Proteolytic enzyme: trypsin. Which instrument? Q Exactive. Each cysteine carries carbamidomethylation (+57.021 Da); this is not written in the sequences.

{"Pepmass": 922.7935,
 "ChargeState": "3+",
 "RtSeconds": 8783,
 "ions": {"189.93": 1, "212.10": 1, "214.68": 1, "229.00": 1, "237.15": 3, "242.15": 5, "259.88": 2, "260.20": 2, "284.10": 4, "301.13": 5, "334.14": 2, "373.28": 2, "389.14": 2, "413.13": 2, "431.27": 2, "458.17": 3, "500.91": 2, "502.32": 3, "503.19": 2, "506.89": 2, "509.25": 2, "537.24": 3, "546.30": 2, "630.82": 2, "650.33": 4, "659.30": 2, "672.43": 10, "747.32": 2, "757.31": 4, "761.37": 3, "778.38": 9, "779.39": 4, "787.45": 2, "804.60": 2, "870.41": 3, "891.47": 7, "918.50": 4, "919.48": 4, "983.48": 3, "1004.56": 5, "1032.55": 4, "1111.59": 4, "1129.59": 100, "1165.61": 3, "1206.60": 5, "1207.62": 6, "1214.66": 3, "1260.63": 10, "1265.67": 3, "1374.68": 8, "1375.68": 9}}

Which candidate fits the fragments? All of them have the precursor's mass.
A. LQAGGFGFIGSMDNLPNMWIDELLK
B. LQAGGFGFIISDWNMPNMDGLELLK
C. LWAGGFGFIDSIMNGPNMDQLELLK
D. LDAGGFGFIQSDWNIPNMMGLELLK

LQAGGFGFIISDWNMPNMDGLELLK, listed as B. How many b and y ions match? 6 for A, 16 for B, 3 for C and 4 for D.

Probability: 99%
Interpreted peaks: 260.20 y2; 373.28 y3; 502.32 y4; 672.43 y6; 787.45 y7; 918.50 y8; 1032.55 y9; 1129.59 y10; 1260.63 y11; 630.82 y11++; 1374.68 y12; 242.15 b2; 778.38 b8; 891.47 b9; 1004.56 b10; 1206.60 b12; 1111.59 y10-H2O; 761.37 b8-NH3; 1375.68 b13-NH3; 212.10 int. PN; 301.13 int. WN; 389.14 int. SDW; 431.27 int. GFII; 458.17 int. PNMD; 503.19 int. SDWN